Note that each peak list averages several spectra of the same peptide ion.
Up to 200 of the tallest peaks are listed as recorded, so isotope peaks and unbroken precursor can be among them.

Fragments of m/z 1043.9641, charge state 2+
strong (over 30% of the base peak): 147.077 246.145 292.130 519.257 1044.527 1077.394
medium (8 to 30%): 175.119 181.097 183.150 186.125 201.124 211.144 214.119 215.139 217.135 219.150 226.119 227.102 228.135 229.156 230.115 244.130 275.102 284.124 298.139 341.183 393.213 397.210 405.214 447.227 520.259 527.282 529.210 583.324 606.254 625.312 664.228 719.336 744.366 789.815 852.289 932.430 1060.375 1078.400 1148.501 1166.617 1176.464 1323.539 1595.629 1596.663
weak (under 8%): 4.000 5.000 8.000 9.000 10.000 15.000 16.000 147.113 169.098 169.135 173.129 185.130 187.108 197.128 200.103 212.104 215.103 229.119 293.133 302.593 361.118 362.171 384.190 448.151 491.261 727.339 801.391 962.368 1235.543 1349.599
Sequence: YQLNPQGMDTSNMDVFVQ (prob. 99%)
PTMs: none
Protein match: Thiol:disulfide interchange protein DsbA (dsbA, P0AEG4)
Protein positions: 178-195
Protein's organism: Escherichia coli
Residues whose order the peaks leave open: Y1-Q2, P5-Q6, D9-T10, N12-V15
Explained peaks:
147.077: y1
228.135: y2-H2O
229.119: y2-NH3
246.145: y2
275.102: b2-NH3
292.130: b2
293.133: b2 isotope
361.118: internal NMD
362.171: internal DVF
393.213: y3
405.214: b3
448.151: internal SNMD
491.261: a4
519.257: b4
520.259: b4 isotope
529.210: internal PQGMD
727.339: b6-NH3
744.366: b6
801.391: b7
932.430: b8
1148.501: b10
1235.543: b11

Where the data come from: The sample was prepared from Escherichia coli. Tandem mass spectra were obtained by HCD.